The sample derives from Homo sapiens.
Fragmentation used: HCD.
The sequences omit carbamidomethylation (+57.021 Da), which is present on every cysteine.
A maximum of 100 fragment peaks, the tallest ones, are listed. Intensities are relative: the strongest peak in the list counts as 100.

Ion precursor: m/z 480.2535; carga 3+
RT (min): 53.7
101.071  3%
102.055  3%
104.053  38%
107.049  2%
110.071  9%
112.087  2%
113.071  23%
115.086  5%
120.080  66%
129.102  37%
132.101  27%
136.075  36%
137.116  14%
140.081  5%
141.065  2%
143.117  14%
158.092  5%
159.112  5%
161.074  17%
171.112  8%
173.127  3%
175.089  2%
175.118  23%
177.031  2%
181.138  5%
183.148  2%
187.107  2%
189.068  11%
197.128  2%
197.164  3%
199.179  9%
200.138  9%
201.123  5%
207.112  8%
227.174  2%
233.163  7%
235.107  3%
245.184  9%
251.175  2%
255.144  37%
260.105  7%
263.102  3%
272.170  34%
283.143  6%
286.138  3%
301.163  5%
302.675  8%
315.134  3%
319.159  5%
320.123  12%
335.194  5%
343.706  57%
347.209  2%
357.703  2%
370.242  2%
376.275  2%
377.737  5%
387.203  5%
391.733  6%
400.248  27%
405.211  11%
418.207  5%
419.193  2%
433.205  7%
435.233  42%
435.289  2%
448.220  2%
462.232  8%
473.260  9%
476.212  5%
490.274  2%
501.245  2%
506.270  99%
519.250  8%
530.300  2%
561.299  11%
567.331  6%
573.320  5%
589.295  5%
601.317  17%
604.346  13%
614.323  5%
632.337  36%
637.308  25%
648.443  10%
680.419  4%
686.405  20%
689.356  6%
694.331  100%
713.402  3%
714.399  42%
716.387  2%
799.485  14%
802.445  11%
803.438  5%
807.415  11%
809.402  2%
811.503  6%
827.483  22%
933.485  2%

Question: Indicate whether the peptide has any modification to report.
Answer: No, none to report.

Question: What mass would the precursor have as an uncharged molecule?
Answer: 1437.739 Da, found by subtracting 1.00728 from the m/z and multiplying the difference by 3.

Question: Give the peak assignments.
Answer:
y1 +R 175.12
y2 +P 272.17
y3 +Y 435.23
y4 +A 506.27
y5 +M 637.31
y5^2 319.16
y6 +G 694.33
y7 +L 807.42
b2 +AK 200.14
b3 +F 347.21
b4 +D 462.23
b5 +G 519.25
b6 +I 632.34
b8 +LG 802.45
b9 +M 933.49
y1-NH3 158.09
y2-NH3 255.14
y3-NH3 418.21
b5-H2O 501.25
b6-H2O 614.32
a6 604.35
internal GI-CO 143.12
internal GM-CO 161.07
internal GI 171.11
internal GM 189.07
internal IL-CO 199.18
internal AY-CO 207.11
internal IL 227.17
internal AY 235.11
internal GMA 260.11
internal FD 263.10
internal DGI 286.14
internal FDG 320.12
internal FDGI 433.21
internal KFDG 448.22
imm(M) 104.05
imm(R-NH3) 112.09
imm(F) 120.08
imm(Y) 136.08

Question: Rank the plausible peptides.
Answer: AKFDGILGMAYPR 0.99

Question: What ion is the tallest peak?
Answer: The ion observed at m/z 694.331 is y6. It represents the last 6 residues (GMAYPR), charge 1+.